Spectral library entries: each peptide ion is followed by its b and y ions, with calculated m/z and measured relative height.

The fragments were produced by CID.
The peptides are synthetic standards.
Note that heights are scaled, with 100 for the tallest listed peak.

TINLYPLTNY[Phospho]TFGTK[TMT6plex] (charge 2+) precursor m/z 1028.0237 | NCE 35
329.182 2 b(3)
376.276 13 y(1)
442.266 5 b(4)
477.323 2 y(2)
534.345 6 y(3)
570.270 4 y(7)++
605.329 12 b(5)
620.794 1 y(8)++
677.336 3 y(9)++
681.413 4 y(4)
702.382 3 b(6)
725.863 31 y(10)++
782.461 8 y(5)
807.394 26 y(11)++
815.466 6 b(7)
863.936 7 y(12)++
916.514 5 b(8)
920.958 8 y(13)++
977.500 8 y(14)++
1139.534 8 y(7)
1240.581 12 y(8)
1273.586 3 b(10)
1353.665 4 y(9)
1374.634 1 b(11)
1450.718 100 y(10)
1521.703 1 b(12)
1613.781 7 y(11)
1679.772 4 b(14)

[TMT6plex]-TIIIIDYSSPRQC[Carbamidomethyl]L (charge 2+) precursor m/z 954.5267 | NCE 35
331.218 9 b(1)
444.302 18 b(2)
557.386 34 b(3)
576.292 2 y(4)
670.470 33 b(4)
673.345 18 y(5)
732.879 1 y(12)++
744.935 5 b(11)++
760.377 16 y(6)
783.554 21 b(5)
789.421 2 y(13)++
808.964 6 b(12)++
847.409 13 y(7)
888.979 9 b(13)++
898.581 100 b(6)
1010.472 86 y(8)
1061.644 8 b(7)
1125.499 21 y(9)
1148.676 10 b(8)
1235.708 5 b(9)
1238.583 26 y(10)
1351.667 34 y(11)
1464.752 22 y(12)
1488.862 2 b(11)
1577.836 8 y(13)
1616.921 1 b(12)

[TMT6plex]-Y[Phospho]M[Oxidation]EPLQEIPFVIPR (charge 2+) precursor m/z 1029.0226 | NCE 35
385.256 12 y(3)
473.200 10 b(1)
484.324 9 y(4)
485.790 3 y(8)++
549.819 2 y(9)++
620.235 3 b(2)
631.393 7 y(5)
654.887 3 y(11)++
719.409 2 y(12)++
728.445 100 y(6)
749.278 19 b(3)
792.926 2 y(13)++
841.529 38 y(7)
846.331 6 b(4)
959.415 27 b(5)
970.572 41 y(8)
1087.473 8 b(6)
1098.631 12 y(9)
1211.715 4 y(10)
1216.516 19 b(7)
1308.767 39 y(11)
1329.600 56 b(8)
1437.810 5 y(12)
1573.721 4 b(10)
1584.845 4 y(13)
1672.790 10 b(11)
1785.874 23 b(12)
1882.926 2 b(13)

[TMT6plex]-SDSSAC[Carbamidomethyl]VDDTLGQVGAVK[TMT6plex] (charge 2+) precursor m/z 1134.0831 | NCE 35
376.276 31 y(1)
432.229 29 b(2)
475.344 21 y(2)
519.261 6 b(3)
546.381 8 y(3)
603.403 39 y(4)
606.293 11 b(4)
666.372 1 y(11)++
677.330 15 b(5)
702.471 32 y(5)
830.530 7 y(6)
831.440 2 y(14)++
837.361 20 b(6)
887.551 45 y(7)
918.472 2 y(16)++
936.429 20 b(7)
1000.635 16 y(8)
1051.456 89 b(8)
1101.683 100 y(9)
1166.483 91 b(9)
1216.710 65 y(10)
1267.531 16 b(10)
1331.737 22 y(11)
1380.615 22 b(11)
1430.805 8 y(12)
1437.636 10 b(12)
1565.695 25 b(13)
1590.836 12 y(13)
1661.873 5 y(14)
1664.764 25 b(14)
1721.785 6 b(15)
1748.905 3 y(15)
1792.822 9 b(16)
1835.937 20 y(16)
1891.891 17 b(17)
1950.964 2 y(17)

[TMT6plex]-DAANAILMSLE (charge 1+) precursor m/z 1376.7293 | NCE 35
416.234 2 b(2)
487.271 6 b(3)
601.314 26 b(4)
672.351 52 b(5)
785.435 84 b(6)
898.520 100 b(7)
1029.560 71 b(8)
1116.592 41 b(9)
1229.676 11 b(10)

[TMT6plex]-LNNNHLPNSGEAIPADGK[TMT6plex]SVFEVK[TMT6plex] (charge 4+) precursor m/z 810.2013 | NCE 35
343.254 1 b(1)
376.276 6 y(1)
411.725 35 b(5)++
457.297 2 b(2)
468.267 20 b(6)++
469.281 9 y(6)++
475.344 4 y(2)
516.793 2 b(7)++
545.655 4 y(11)+++
571.340 3 b(3)
573.815 3 b(8)++
583.350 2 y(12)+++
604.387 3 y(3)
617.331 4 b(9)++
645.841 4 b(10)++
647.910 1 y(7)++
669.051 10 y(15)+++
676.421 37 y(8)++
685.383 13 b(4)
698.061 2 y(16)+++
710.363 16 b(11)++
733.935 7 y(9)++
736.076 3 y(17)+++
745.881 28 b(12)++
751.455 6 y(4)
767.750 3 b(18)+++
768.426 61 y(18)+++
769.453 30 y(10)++
796.761 7 b(19)+++
802.423 14 b(13)++
817.980 100 y(11)++
822.442 13 b(5)
829.783 3 b(20)+++
850.524 2 y(5)
851.807 3 y(20)+++
874.522 14 y(12)++
886.468 1 b(15)++
889.822 2 y(21)+++
910.040 23 y(13)++
921.820 4 b(22)+++
927.836 1 y(22)+++
935.526 42 b(6)
937.556 6 y(6)
943.982 6 b(16)++
954.843 3 b(23)+++
965.850 3 y(23)+++
972.492 1 b(17)++
974.561 5 y(14)++
1003.072 13 y(15)++
1046.588 9 y(16)++
1103.610 3 y(17)++
1152.136 100 y(18)++
1208.678 3 y(19)++
1351.835 2 y(8)
1634.952 3 y(11)

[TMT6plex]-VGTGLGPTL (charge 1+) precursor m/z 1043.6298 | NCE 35
329.239 8 b(1)
330.202 4 y(3)
386.260 8 b(2)
387.224 4 y(4)
487.308 23 b(3)
500.308 8 y(5)
544.329 55 b(4)
557.329 4 y(6)
657.413 100 b(5)
658.377 7 y(7)
714.435 96 b(6)
715.398 20 y(8)
811.488 5 b(7)
912.535 66 b(8)